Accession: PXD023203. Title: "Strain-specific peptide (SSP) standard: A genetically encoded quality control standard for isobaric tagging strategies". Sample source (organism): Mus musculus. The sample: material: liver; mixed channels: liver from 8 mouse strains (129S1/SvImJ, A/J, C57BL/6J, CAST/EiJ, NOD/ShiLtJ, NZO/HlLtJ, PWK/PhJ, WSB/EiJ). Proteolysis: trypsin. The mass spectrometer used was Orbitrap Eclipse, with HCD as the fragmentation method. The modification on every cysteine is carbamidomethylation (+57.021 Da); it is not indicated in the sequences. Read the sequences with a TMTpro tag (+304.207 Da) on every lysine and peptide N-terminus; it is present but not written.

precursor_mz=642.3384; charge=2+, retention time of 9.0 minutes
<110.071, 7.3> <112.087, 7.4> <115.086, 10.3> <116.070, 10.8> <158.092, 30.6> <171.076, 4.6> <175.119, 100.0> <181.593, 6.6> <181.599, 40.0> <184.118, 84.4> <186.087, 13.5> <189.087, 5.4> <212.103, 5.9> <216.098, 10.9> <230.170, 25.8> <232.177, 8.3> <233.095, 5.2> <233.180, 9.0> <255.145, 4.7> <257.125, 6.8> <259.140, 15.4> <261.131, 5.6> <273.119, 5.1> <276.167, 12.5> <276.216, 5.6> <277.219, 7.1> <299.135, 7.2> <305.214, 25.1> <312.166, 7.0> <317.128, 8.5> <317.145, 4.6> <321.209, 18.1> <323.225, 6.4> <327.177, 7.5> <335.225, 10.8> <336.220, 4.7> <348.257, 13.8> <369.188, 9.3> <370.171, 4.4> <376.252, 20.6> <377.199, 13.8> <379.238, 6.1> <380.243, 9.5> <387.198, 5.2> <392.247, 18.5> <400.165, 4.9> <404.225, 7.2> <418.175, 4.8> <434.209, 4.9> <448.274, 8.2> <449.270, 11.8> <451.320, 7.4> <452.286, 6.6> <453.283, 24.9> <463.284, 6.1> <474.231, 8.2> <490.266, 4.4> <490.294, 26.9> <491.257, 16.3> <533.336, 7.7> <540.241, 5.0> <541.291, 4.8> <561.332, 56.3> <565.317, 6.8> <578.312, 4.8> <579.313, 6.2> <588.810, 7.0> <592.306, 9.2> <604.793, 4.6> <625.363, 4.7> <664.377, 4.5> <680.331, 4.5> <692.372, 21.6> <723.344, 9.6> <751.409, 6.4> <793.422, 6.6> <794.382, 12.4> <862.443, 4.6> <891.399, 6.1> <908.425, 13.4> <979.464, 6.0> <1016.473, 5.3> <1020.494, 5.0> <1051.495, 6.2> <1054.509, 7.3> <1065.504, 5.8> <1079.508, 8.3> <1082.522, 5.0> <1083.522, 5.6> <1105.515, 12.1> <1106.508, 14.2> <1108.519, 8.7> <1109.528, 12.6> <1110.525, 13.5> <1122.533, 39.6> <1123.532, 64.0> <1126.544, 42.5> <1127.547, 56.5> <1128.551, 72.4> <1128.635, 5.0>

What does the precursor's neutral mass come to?
1282.662 Da, which is the difference m/z − 1.00728 multiplied by 2.

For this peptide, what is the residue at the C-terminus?
R, arginine.

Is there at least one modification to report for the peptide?
Modifications to report: none.

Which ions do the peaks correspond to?
mz,ion
175.12,y(1)+ +R
276.17,y(2)+ +T
404.23,y(3)+ +Q
491.26,y(4)+ +S
592.31,y(5)+ +T
723.34,y(6)+ +M
794.38,y(7)+ +A
908.43,y(8)+ +N
376.25,b(1)+ +A
490.29,b(2)+ +N
561.33,b(3)+ +A
692.37,b(4)+ +M
793.42,b(5)+ +T
158.09,y(1)-NH3+
259.14,y(2)-NH3+
387.20,y(3)-NH3+
474.23,y(4)-NH3+
891.40,y(8)-NH3+
862.44,b(6)-H2O+
348.26,a(1)+
533.34,a(3)+
664.38,a(4)+
299.14,int(TSQ-H2O)
317.13,int(NAM)
317.15,int(TSQ)
418.18,int(NAMT)
112.09,R-NH3 immonium
305.21,cleaved tag

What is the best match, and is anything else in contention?
ANAMTSQTR
Est. probability: 0.99
Next best: none

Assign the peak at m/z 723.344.
m/z 723.344, ion y(6)+, the last 6 residues (MTSQTR), charge 1+.

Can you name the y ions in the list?
y1, y2, y3, y4, y5, y6, y7 and y8.

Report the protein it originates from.
C-type lectin domain family 4 member F (Clec4f, P70194), residues 192 to 200.